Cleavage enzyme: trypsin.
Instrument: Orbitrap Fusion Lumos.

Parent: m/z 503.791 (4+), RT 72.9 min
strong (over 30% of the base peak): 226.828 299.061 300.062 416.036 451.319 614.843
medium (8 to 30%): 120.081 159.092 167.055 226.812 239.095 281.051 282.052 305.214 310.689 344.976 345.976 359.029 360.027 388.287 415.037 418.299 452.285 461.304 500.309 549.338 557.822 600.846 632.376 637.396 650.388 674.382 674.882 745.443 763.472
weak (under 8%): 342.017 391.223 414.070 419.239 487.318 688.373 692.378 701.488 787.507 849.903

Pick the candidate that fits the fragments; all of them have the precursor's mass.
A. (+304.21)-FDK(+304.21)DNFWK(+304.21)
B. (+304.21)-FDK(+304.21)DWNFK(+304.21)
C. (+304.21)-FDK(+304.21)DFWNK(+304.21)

Option A. Totals of matched b and y ions: 7 for A, 4 for B and 4 for C.

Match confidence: 0.99
Peak labels: F immonium 120.081, W immonium 159.092, whole tag 305.214, y2-NH3²⁺ 310.689, y1 451.319, b1 452.285, b3²⁺ 500.309, b4²⁺ 557.822, b5²⁺ 614.843, y2 637.396, b6²⁺ 688.373